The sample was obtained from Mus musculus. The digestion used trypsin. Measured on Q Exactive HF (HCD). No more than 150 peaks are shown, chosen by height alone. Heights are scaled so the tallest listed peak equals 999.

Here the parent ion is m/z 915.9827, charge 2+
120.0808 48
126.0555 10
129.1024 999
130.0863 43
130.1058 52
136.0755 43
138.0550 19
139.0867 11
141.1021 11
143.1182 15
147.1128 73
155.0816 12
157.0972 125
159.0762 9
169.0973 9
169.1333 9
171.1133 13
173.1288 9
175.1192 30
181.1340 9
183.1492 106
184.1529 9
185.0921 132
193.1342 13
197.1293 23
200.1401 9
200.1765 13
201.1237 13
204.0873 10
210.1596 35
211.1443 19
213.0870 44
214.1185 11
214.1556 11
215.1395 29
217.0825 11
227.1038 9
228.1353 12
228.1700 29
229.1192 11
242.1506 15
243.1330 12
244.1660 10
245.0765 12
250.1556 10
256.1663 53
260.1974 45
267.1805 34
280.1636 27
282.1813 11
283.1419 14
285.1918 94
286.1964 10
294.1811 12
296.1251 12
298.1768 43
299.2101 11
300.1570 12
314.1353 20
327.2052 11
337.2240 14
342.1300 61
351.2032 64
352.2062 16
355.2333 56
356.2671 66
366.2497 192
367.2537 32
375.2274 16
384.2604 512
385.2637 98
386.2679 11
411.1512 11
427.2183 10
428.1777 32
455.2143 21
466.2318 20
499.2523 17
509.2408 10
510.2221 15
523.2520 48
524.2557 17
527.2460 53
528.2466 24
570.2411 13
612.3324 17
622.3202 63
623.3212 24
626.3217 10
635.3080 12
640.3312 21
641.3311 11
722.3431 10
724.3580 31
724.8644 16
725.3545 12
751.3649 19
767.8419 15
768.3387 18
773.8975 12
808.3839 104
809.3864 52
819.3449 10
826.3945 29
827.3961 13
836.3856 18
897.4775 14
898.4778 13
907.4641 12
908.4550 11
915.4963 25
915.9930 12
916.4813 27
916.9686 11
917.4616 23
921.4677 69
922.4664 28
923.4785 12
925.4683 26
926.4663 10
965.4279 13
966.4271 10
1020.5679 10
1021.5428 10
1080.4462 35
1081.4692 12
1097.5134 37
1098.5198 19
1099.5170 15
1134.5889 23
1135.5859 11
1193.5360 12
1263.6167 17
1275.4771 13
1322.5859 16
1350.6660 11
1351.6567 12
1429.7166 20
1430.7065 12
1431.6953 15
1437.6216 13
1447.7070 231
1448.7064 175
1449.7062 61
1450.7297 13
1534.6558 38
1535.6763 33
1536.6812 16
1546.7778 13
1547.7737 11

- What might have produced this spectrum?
  GVKVPSENVLGEVGDGFK, probability 0.99

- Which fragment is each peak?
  [(147.1128, "y1"), (294.1811, "y2"), (351.2032, "y3"), (466.2318, "y4"), (523.2520, "y5"), (622.3202, "y6"), (751.3649, "y7"), (808.3839, "y8"), (921.4677, "y9"), (1134.5889, "y11"), (1263.6167, "y12"), (1350.6660, "y13"), (1447.7070, "y14"), (724.3580, "y14^2"), (1546.7778, "y15"), (773.8975, "y15^2"), (157.0972, "b2"), (285.1918, "b3"), (384.2604, "b4"), (130.0863, "y1-17"), (139.0867, "b2-18"), (267.1805, "b3-18"), (366.2497, "b4-18"), (129.1024, "a2"), (356.2671, "a4"), (907.4641, "precursor-17^2"), (143.1182, "internal LG-28"), (169.1333, "internal VP-28"), (171.1133, "internal LG"), (185.0921, "internal PS"), (197.1293, "internal VP"), (200.1765, "internal VK-28"), (201.1237, "internal EV-28"), (214.1185, "internal NV"), (217.0825, "internal SE"), (228.1700, "internal VK"), (229.1192, "internal EV"), (296.1251, "internal PSE-18"), (300.1570, "internal LGE"), (314.1353, "internal PSE"), (327.2052, "internal NVL"), (428.1777, "internal PSEN"), (527.2460, "internal PSENV"), (640.3312, "internal PSENVL"), (120.0808, "F immonium"), (130.1058, "a2 13C"), (286.1964, "b3 13C"), (352.2062, "y3 13C"), (367.2537, "b4-18 13C"), (385.2637, "b4 13C"), (386.2679, "b4 13C2"), (524.2557, "y5 13C"), (528.2466, "internal PSENV 13C"), (623.3212, "y6 13C"), (641.3311, "internal PSENVL 13C"), (724.8644, "y14^2 13C"), (809.3864, "y8 13C"), (922.4664, "y9 13C"), (1135.5859, "y11 13C"), (1448.7064, "y14 13C"), (1449.7062, "y14 13C2"), (1547.7737, "y15 13C")]

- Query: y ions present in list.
  y1, y2, y3, y4, y5, y6, y7, y8, y9, y11, y12, y13, y14 and y15.

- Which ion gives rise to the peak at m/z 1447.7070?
  The peak at m/z 1447.7070 comes from y14, that is, the last 14 residues (PSENVLGEVGDGFK), charge 1+.

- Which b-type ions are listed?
  b2, b3 and b4.

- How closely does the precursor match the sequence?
  Referenced to the computed m/z of 915.9834, the error is -0.8 ppm.